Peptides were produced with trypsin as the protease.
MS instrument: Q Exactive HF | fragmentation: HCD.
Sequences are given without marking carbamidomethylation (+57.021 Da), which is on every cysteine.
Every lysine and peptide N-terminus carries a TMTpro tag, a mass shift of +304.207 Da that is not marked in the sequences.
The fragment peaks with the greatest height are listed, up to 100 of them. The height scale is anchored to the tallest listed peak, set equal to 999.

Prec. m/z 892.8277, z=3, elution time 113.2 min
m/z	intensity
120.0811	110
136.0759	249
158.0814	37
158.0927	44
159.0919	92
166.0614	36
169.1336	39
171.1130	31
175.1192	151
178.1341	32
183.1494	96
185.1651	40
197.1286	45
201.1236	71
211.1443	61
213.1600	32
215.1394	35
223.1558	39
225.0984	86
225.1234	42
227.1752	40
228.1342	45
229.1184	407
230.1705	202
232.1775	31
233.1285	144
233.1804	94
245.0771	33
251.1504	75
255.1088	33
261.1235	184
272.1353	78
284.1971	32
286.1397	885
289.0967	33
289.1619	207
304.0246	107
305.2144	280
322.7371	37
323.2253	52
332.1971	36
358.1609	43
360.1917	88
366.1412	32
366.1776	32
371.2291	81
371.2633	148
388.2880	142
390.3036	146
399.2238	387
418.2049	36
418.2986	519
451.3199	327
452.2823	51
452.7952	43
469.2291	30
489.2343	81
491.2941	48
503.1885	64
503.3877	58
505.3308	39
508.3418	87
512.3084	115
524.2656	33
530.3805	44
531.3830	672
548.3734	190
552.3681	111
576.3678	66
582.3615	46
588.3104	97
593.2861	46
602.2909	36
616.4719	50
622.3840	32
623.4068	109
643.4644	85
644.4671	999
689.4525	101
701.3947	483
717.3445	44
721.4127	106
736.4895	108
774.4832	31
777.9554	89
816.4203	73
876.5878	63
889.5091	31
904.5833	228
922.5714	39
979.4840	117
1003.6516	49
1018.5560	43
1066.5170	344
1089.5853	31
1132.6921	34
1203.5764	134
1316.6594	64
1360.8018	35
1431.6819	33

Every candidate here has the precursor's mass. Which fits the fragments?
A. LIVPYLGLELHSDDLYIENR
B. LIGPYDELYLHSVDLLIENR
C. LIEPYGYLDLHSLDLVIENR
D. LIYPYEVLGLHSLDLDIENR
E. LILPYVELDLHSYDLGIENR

LILPYVELDLHSYDLGIENR, option E. Matched b and y ions per candidate: 6 for A, 5 for B, 5 for C, 5 for D and 19 for E.

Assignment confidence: very strong, 99%
Ion assignments: 644.4671 is b3 | 286.1397 is DLG internal | 531.3830 is b2 | 418.2986 is b1 | 701.3947 is y6 | 229.1184 is VE internal | 399.2238 is DLGI internal | 1066.5170 is y9 | 305.2144 is cleaved tag | 136.0759 is immonium Y | 904.5833 is b5 | 289.1619 is y2 | 261.1235 is PY internal | 175.1192 is y1 | 390.3036 is a1 | 233.1285 is PY-CO internal | 1203.5764 is y10 | 979.4840 is y8 | 588.3104 is y5 | 183.1494 is LP-CO internal | 360.1917 is PYV internal | 225.0984 is HS internal | 489.2343 is PYVE internal | 272.1353 is y2-NH3 | 251.1504 is LH internal | 816.4203 is y7 | 201.1236 is VE-CO internal | 503.1885 is HSYD internal | 1316.6594 is y11 | 876.5878 is a5 | 211.1443 is LP internal | 503.3877 is a2 | 616.4719 is a3 | 1003.6516 is b6 | 593.2861 is y10-H2O^2 | 717.3445 is PYVELD internal | 158.0927 is y1-NH3 | 358.1609 is ELD internal | 227.1752 is IL internal | 223.1558 is LH-CO internal | 418.2049 is y3 | 602.2909 is y10^2 | 1360.8018 is b9 | 1132.6921 is b7 | 1431.6819 is y12 | 284.1971 is LGI internal | 366.1776 is DLH internal | 171.1130 is LG internal